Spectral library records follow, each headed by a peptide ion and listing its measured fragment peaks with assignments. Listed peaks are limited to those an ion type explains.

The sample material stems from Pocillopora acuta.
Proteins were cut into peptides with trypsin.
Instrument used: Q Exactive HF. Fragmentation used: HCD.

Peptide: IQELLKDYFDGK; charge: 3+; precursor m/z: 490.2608
102.055 [17] immonium E
120.081 [61] immonium F
129.102 [100] y1-H2O
130.086 [13] y1-NH3
136.076 [37] immonium Y
147.113 [21] y1
186.123 [7] y2-H2O
204.134 [20] y2
225.124 [5] b2-NH3
242.149 [7] b2
319.163 [5] y3
629.288 [6] y5
669.346 [6] y11-H2O++
669.835 [13] y11-NH3++
678.352 [8] y11++
744.313 [12] y6
872.408 [10] y7
985.502 [6] y8
P(correct): 0.99

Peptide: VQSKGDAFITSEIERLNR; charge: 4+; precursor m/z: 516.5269
175.119 [18] y1
211.107 [5] b2-NH3
228.133 [8] b2
279.676 [5] y4++
400.741 [6] y6++
402.249 [6] y3
465.263 [6] y7++
508.778 [26] y8++
559.301 [100] y9++
607.325 [6] y10-NH3++
615.844 [41] y10++
670.365 [6] y5-NH3
686.344 [9] b7
688.364 [9] precursor+++
689.382 [14] y11++
724.895 [10] y12++
782.408 [5] y13++
783.442 [6] y6-NH3
810.921 [25] y14++
833.416 [15] b8
P(correct): 0.99

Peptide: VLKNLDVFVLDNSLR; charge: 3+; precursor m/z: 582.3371
158.093 [4] y1-NH3
175.119 [21] y1
185.165 [15] a2
200.139 [4] int(NL-CO)
201.124 [6] int(SL)
213.160 [6] b2
219.149 [12] b4-H2O++
228.135 [5] int(NL)
229.119 [4] int(LD)
247.144 [8] int(VF)
333.206 [4] b6-H2O++
343.161 [5] int(NLD)
375.235 [4] y3
442.231 [5] int(NLDV)
471.256 [5] int(KNLD)
472.253 [6] y4-NH3
489.278 [40] y4
587.278 [5] y5-NH3
604.304 [66] y5
683.410 [18] b6
699.381 [4] y6-H2O
700.363 [8] y6-NH3
717.389 [100] y6
765.452 [4] b7-NH3
782.478 [26] b7
799.436 [3] y7-NH3
816.458 [44] y7
912.520 [8] b8-NH3
929.546 [25] b8
963.525 [13] y8
1028.615 [4] b9
P(correct): 0.98

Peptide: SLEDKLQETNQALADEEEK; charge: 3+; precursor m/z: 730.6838
173.128 [100] a2
201.123 [49] b2
534.240 [19] y4
635.302 [15] b11-NH3++
643.818 [16] b11++
649.263 [29] y5
679.345 [19] b12++
686.359 [14] b6
720.303 [62] y6
814.433 [17] b7
833.388 [76] y7
873.434 [13] y15++
904.424 [58] y8
943.468 [17] b8
948.935 [13] b17-H2O++
949.445 [18] b17-NH3++
1015.466 [17] y9-NH3
1032.481 [14] y9
P(correct): 0.99